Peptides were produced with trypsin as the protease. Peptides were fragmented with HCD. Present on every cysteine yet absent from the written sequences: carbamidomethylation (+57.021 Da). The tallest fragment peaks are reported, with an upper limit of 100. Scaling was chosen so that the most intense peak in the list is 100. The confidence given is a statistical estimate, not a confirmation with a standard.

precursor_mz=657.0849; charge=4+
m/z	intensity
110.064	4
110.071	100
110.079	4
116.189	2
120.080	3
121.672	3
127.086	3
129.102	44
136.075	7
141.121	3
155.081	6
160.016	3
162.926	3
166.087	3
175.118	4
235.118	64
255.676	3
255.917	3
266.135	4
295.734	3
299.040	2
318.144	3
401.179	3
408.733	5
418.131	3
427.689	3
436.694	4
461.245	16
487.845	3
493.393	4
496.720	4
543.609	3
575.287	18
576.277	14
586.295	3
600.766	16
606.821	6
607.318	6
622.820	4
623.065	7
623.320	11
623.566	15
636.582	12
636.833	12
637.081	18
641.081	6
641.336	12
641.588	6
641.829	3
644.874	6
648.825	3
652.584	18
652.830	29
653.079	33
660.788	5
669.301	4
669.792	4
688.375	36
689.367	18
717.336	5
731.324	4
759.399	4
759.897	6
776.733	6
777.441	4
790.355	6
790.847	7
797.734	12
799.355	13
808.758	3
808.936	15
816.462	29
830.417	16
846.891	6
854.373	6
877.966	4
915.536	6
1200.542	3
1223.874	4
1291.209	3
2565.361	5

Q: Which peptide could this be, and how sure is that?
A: HPGYSTQTHVNDLM[Oxidation]LVKLNSQAR
Confidence in the match: secure, 99%

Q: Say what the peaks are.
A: 175.118 -> y1, 461.245 -> y4, 575.287 -> y5, 688.375 -> y6, 816.462 -> y7, 408.733 -> y7(2+), 915.536 -> y8, 644.874 -> y11(2+), 759.399 -> y13(2+), 808.936 -> y14(2+), 797.734 -> y21(3+), 622.820 -> y22(4+), 235.118 -> b2, 436.694 -> b8(2+), 669.301 -> b12(2+), 799.355 -> b14(2+), 854.373 -> b8-H2O, 427.689 -> b8-H2O(2+), 496.720 -> b9-NH3(2+), 660.788 -> b12-NH3(2+), 717.336 -> b13-NH3(2+), 790.355 -> b14-H2O(2+), 790.847 -> b14-NH3(2+), 846.891 -> b15-H2O(2+), 641.081 -> parent-CH4SO(4+), 652.584 -> parent-H2O(4+), 652.830 -> parent-NH3(4+), 127.086 -> internal PG-CO, 155.081 -> internal PG, 318.144 -> internal PGY, 401.179 -> internal NSQA, 110.071 -> imm. H, 136.075 -> imm. Y, 641.336 -> parent-CH4SO(4+) iso1, 641.588 -> parent-CH4SO(4+) iso2, 653.079 -> parent-NH3(4+) iso1, 759.897 -> y13(2+) iso1